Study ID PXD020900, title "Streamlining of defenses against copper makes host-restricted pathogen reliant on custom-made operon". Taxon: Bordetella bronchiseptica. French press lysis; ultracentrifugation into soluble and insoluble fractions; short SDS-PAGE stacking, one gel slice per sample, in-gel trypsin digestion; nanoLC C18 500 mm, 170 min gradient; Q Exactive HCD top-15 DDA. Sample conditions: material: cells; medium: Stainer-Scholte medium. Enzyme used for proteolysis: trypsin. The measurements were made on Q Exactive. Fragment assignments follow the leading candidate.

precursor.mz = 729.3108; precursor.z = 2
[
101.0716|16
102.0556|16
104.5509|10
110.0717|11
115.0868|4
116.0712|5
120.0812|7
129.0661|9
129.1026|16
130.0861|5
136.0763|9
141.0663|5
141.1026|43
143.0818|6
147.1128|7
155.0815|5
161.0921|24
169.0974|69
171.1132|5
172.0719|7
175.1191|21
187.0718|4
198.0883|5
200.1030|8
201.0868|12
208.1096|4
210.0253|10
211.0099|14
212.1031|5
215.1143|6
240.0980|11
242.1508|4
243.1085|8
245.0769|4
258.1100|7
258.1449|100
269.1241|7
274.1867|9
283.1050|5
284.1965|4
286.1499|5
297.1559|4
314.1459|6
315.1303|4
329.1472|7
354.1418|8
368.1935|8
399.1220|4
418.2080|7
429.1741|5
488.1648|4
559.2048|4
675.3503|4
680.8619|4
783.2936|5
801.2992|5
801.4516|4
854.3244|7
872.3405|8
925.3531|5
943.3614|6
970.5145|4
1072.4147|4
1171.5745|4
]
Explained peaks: [(161.0921, "y2 +AA"), (258.1449, "y3 +P"), (172.0719, "b3 +GGG"), (243.1085, "b4 +A"), (314.1459, "b5 +A"), (429.1741, "b6 +D"), (801.2992, "b10"), (872.3405, "b11 +A"), (1072.4147, "b13 +AE"), (143.0818, "y2-H2O"), (368.1935, "y4-H2O"), (783.2936, "b10-H2O"), (854.3244, "b11-H2O"), (215.1143, "a4"), (286.1499, "a5"), (200.1030, "internal GAA"), (258.1100, "internal AAD"), (297.1559, "internal QPA"), (315.1303, "internal GAAD"), (329.1472, "internal AEQ"), (101.0716, "imm(Q)"), (102.0556, "imm(E)")]
Peptide candidates:
  GGGAADEGDAAAEQPAA | almost certain
Modifications: none
Chemical formula: C57H88N18O27
Monoisotopic mass: 1456.6066 Da
Error: +0.3 ppm
Share of listed intensity explained: 41%
Backbone bonds with an ion: 9 of 16
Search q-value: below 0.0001
Source protein: Large ribosomal subunit protein bL25 (rplY, Q7WNY3)
Position in protein: 188-204
Organism: Bordetella bronchiseptica
Order taken from the database: E7-A10, A12-E13